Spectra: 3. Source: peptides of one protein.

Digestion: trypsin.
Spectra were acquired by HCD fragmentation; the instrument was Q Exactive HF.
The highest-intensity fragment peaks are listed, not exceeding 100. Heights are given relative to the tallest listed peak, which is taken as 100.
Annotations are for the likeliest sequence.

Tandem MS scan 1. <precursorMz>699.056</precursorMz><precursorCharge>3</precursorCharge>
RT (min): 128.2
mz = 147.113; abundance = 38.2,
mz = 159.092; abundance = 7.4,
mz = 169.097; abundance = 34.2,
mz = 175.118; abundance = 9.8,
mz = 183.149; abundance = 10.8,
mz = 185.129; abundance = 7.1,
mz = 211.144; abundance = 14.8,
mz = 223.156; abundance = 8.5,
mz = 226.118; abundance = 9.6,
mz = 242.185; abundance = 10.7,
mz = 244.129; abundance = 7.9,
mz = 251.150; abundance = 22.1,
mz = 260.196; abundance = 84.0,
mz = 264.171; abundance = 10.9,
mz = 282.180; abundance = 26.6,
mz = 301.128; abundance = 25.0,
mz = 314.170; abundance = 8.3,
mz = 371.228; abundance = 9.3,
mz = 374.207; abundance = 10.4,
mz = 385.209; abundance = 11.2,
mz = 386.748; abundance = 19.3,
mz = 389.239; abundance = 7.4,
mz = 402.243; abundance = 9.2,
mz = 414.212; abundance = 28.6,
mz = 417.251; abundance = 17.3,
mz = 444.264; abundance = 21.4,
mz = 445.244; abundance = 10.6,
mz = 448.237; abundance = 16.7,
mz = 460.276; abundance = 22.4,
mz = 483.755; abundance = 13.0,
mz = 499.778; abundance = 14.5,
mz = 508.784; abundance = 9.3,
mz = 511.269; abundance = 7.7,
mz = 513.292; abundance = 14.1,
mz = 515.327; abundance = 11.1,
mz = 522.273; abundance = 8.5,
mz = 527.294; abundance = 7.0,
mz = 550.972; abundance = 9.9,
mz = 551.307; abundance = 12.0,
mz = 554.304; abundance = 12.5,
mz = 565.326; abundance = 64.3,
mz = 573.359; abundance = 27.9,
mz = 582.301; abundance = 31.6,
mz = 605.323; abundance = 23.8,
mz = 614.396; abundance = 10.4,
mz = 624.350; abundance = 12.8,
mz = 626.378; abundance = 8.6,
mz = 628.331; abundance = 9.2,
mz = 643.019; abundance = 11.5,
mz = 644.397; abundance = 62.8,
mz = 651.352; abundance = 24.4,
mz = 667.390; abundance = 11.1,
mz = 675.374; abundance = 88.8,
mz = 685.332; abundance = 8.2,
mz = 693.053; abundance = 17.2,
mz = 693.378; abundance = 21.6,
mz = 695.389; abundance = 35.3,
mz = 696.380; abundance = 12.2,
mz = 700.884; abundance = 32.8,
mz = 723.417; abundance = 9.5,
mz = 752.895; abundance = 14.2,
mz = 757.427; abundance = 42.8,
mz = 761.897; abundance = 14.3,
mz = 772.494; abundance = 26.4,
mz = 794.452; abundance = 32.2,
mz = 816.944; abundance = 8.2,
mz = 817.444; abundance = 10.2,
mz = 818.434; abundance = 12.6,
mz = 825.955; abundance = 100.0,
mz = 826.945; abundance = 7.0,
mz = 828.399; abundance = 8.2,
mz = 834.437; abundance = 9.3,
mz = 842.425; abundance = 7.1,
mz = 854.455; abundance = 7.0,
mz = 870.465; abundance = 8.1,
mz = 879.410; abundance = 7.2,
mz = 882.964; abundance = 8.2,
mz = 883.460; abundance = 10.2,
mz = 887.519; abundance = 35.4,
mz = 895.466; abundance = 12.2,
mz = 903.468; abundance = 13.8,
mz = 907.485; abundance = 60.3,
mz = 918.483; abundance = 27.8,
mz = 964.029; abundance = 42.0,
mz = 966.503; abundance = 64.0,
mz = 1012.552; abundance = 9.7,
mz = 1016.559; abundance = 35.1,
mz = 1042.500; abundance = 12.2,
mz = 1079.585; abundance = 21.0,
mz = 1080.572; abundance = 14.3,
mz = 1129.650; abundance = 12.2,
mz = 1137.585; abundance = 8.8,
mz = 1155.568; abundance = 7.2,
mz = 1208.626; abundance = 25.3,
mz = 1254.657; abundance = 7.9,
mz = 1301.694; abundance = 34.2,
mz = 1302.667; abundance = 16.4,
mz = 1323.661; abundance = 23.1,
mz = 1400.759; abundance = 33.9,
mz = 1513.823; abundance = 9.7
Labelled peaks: y1 +K at 147.113, y2 +L at 260.196, y3 +E at 389.239, y4 +A at 460.276, y5 +L at 573.359, y6 +A at 644.397, y7 +K at 772.494, y7^2+ at 386.748, y8 +D at 887.519, y8^2+ at 444.264, y9 +E at 1016.559, y9^2+ at 508.784, y10 +I at 1129.650, y10^2+ at 565.326, y12 +GD at 1301.694, y12^2+ at 651.352, y13 +V at 1400.759, y13^2+ at 700.884, y14^2+ +L at 757.427, y15^2+ +H at 825.955, y16^2+ +Y at 907.485, y16^3+ at 605.323, y17^2+ +L at 964.029, y17^3+ at 643.019, y18^2+ +P at 1012.552, y18^3+ at 675.374, b2 +AP at 169.097, b3 +L at 282.180, b4 +Y at 445.244, b5 +H at 582.301, b6 +L at 695.389, b7 +V at 794.452, b9 +GD at 966.503, b9^2+ at 483.755, b10 +I at 1079.585, b11 +E at 1208.626, b12 +D at 1323.661, b14^2+ +KA at 761.897, b15^2+ +L at 818.434, b17^2+ +AE at 918.483, y2-H2O at 242.185, y3-H2O at 371.228, y9-H2O^2+ at 499.778, y15-H2O^2+ at 816.944, y15-NH3^2+ at 817.444, b3-H2O at 264.171, b14-H2O^2+ at 752.895, a4 at 417.251, a5 at 554.304, a6 at 667.390, p-H2O^3+ at 693.053, p-NH3^3+ at 693.378, int. PL-CO at 183.149, int. AL at 185.129, int. PL at 211.144, int. HL-CO at 223.156, int. DK at 244.129, int. HL at 251.150, int. YH at 301.128, int. LAE at 314.170, int. PLY at 374.207, int. LVGD at 385.209, int. LYH at 414.212, int. PLYH at 511.269, int. LYHL at 527.294, int. PLYHL at 624.350, int. PLYHLV at 723.417
Likeliest peptide: APLYHLVGDIEDKALAELK
ID confidence: 99%

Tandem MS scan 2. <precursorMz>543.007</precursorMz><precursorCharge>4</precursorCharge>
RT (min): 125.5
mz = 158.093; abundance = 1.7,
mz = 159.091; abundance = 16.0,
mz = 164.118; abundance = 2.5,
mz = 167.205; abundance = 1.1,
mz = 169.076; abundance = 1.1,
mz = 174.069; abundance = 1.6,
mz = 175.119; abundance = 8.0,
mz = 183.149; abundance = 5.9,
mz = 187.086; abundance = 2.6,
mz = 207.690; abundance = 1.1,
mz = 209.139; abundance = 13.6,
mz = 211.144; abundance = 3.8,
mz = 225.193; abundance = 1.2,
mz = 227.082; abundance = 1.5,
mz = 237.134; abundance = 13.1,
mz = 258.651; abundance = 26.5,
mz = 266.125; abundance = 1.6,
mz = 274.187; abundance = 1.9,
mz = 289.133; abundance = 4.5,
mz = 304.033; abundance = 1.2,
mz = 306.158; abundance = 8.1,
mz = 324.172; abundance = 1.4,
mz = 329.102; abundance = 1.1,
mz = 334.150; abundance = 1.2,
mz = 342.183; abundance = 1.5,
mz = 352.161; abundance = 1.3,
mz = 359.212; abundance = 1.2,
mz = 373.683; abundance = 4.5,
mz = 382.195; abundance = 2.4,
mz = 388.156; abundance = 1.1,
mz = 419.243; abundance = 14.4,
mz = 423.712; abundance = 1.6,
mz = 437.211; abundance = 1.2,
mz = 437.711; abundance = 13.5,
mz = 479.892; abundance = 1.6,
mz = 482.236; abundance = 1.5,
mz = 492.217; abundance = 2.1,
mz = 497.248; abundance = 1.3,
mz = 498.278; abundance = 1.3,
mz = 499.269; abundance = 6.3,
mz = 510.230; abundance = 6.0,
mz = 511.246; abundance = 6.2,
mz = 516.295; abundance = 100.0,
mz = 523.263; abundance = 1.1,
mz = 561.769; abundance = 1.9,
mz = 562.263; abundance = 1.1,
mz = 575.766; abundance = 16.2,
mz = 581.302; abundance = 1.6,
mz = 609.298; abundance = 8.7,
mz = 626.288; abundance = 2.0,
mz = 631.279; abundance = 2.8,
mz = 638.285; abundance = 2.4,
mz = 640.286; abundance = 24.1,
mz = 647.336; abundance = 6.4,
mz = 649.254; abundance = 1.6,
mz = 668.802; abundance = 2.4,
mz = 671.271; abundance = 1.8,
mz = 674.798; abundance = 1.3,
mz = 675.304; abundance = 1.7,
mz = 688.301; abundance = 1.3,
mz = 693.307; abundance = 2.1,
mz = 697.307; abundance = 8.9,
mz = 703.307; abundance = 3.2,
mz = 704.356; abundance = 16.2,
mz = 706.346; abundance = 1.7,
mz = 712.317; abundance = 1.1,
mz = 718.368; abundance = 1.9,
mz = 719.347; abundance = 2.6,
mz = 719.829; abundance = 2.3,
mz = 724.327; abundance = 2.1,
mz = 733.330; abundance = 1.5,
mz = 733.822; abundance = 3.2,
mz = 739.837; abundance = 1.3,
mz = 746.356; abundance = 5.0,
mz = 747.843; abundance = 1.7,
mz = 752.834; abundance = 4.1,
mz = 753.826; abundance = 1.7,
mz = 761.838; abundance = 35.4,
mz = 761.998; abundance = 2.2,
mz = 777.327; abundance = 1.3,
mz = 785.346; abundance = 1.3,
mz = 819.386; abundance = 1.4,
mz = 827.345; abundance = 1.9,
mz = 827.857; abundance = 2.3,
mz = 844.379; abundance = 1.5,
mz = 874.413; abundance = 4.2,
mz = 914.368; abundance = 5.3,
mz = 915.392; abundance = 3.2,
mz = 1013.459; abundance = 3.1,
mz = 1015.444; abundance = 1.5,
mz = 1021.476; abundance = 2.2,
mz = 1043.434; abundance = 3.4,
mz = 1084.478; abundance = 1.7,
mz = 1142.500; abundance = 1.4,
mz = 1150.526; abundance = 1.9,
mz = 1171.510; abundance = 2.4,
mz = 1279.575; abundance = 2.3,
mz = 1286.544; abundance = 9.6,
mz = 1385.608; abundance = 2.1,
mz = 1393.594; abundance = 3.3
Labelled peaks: y1 +R at 175.119, y2 +M at 306.158, y3 +I at 419.243, y4 +P at 516.295, y4^2+ at 258.651, y5 +M at 647.336, y5^2+ at 324.172, y6 +G at 704.356, b2 +HV at 237.134, b3 +D at 352.161, b5 +SA at 510.230, b6 +V at 609.298, b7 +H at 746.356, b7^2+ at 373.683, b8 +Q at 874.413, b8^2+ at 437.711, b9 +F at 1021.476, b9^2+ at 511.246, b10 +E at 1150.526, b10^2+ at 575.766, b11 +E at 1279.575, b11^2+ at 640.286, b12^2+ +W at 733.330, b13^2+ +G at 761.838, y1-NH3 at 158.093, y2-NH3 at 289.133, y4-NH3 at 499.269, y7-NH3^2+ at 437.211, b3-H2O at 334.150, b5-H2O at 492.217, b11-H2O^2+ at 631.279, b12-H2O^2+ at 724.327, b13-H2O^2+ at 752.834, a2 at 209.139, a5 at 482.236, a6 at 581.302, int. PI-CO at 183.149, int. PI at 211.144, int. HQ at 266.125, int. MPI at 342.183, immonium W at 159.091
Likeliest peptide: HVDSAVHQFEEWGMPIMR
ID confidence: 99%

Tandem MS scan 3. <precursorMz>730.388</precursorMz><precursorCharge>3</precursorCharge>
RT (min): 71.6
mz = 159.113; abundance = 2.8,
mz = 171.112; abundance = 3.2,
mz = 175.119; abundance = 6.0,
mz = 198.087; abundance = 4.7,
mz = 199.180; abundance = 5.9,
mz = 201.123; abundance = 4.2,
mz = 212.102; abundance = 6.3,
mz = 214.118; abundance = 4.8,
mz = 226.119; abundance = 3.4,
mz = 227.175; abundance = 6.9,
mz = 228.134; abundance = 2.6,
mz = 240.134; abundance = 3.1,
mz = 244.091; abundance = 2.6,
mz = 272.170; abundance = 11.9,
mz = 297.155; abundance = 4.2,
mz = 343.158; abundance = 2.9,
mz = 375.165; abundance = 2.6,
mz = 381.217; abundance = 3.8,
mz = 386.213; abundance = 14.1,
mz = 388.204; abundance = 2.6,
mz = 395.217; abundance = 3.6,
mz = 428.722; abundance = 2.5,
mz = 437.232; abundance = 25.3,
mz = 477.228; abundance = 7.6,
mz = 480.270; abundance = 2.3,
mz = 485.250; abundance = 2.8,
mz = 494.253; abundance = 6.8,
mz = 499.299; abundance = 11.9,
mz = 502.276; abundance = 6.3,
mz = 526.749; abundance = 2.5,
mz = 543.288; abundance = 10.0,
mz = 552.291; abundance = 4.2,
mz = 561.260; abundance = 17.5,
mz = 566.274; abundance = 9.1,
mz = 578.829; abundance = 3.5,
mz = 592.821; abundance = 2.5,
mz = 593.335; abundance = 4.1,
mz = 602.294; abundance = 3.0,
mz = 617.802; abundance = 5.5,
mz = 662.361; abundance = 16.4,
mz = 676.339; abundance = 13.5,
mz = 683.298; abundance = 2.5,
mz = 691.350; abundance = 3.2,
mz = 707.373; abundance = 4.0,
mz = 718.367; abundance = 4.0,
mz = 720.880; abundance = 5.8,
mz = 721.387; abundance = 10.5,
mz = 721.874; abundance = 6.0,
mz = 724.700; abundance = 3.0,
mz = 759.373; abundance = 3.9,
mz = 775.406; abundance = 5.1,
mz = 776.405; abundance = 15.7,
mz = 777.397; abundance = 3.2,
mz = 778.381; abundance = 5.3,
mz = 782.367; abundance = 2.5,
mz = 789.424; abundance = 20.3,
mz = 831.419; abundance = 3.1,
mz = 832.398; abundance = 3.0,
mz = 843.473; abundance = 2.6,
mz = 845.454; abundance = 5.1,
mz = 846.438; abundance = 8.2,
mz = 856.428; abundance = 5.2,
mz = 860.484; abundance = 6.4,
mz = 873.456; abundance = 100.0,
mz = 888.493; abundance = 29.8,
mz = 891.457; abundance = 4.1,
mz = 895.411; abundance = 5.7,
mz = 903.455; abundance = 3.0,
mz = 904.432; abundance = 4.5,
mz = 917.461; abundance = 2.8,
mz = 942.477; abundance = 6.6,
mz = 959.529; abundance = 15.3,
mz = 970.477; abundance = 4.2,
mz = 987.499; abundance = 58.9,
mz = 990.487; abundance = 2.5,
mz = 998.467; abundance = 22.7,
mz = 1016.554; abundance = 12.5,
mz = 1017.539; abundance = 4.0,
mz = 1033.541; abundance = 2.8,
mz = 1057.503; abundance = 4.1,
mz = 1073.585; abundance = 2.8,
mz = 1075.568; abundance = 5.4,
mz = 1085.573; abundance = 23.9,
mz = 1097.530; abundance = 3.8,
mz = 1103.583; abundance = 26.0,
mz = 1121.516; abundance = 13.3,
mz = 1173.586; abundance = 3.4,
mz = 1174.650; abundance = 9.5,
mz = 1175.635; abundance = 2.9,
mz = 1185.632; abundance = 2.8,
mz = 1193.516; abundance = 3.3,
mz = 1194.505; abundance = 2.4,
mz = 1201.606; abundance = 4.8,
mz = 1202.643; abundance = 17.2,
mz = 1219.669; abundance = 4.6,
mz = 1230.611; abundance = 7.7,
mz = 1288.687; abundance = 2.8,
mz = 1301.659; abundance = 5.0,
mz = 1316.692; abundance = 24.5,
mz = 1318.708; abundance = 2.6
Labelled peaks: y1 +R at 175.119, y2 +P at 272.170, y3 +N at 386.213, y4 +I at 499.299, y5 +Y at 662.361, y6 +N at 776.405, y7 +P at 873.456, y7^2+ at 437.232, y8 +N at 987.499, y8^2+ at 494.253, y11 +GSV at 1230.611, y12 +A at 1301.659, b5 at 676.339, b6 +I at 789.424, b6^2+ at 395.217, b7 +V at 888.493, b8 +A at 959.529, b8^2+ at 480.270, b9 +G at 1016.554, b10 +S at 1103.583, b10^2+ at 552.291, b11 +V at 1202.643, b12 +N at 1316.692, b13^2+ +P at 707.373, y6-NH3 at 759.373, y7-NH3 at 856.428, y7-NH3^2+ at 428.722, y8-NH3 at 970.477, b10-H2O at 1085.573, b10-H2O^2+ at 543.288, b11-NH3 at 1185.632, b11-H2O^2+ at 592.821, a11 at 1174.650, int. VA at 171.112, int. NP at 212.102, int. VN at 214.118, int. IN at 228.134, int. NE at 244.091, int. PNY at 375.165, int. PNYIN at 602.294
Likeliest peptide: IYRNEIVAGSVNPNYINPR
ID confidence: 99%

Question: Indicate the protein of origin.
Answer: Adenylyl-sulfate reductase subunit alpha (aprA, A0A9E4N5I0, Candidatus Thiodiazotropha).

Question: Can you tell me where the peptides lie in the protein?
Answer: HVDSAVHQFEEWGMPIMR (98-115), IYRNEIVAGSVNPNYINPR (476-494), APLYHLVGDIEDKALAELK (612-630).

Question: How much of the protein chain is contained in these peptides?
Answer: A total of 56 of 635 residues (9%).